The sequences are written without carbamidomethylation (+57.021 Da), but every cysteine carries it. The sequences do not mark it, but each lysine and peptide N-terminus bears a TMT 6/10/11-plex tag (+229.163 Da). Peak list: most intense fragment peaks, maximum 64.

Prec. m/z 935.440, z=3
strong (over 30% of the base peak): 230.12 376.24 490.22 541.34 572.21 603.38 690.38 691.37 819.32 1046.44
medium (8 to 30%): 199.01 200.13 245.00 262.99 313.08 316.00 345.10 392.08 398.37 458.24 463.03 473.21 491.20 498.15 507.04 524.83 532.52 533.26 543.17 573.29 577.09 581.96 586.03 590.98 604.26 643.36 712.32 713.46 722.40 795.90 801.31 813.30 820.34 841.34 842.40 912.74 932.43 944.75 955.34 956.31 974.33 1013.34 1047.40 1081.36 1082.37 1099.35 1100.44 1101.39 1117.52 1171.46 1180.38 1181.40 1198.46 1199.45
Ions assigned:
y1 +K: 376.24
y2 +N: 490.22
y3 +L: 603.38
y4 +S: 690.38
y5 +E: 819.32
y6 +L: 932.43
y7 +N: 1046.44
y8 +A: 1117.52
y17++: 1081.36
b1 +D: 345.10
b2 +I: 458.24
b3 +N: 572.21
b4 +A: 643.36
b11++: 722.40
y2-NH3: 473.21
y5-H2O: 801.31
y8-NH3: 1100.44
b5-H3PO4: 712.32
b6-H3PO4: 841.34
b7-H3PO4: 955.34
b9-H3PO4: 1099.35
b9-NH3: 1180.38
b10-H3PO4: 1198.46
y2 isotope: 491.20
b3 isotope: 573.29
y3 isotope: 604.26
y4 isotope: 691.37
y5 isotope: 820.34
b6-H3PO4 isotope: 842.40
y7 isotope: 1047.40
Candidate: DINAS(ph)ENGSVM(ox)DEANLESLNK, moderate, 80%; else DINASENGS(ph)VM(ox)DEANLESLNK, very low, 20%
The fragments leave the site open.
Protein: Solute carrier organic anion transporter family member 1B1 (SLCO1B1, Q9Y6L6); Organism: Homo sapiens

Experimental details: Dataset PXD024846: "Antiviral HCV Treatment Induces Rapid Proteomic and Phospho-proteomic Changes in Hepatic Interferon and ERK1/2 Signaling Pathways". The sample was taken from Homo sapiens. Sample conditions: material: liver biopsy; clinical group: chronic hepatitis C virus infection; treatment: before and after direct-acting antiviral therapy mixed in TMT plex. Spectra were acquired on Orbitrap Fusion. MS2 resolution: low (0.5 m/z tolerance).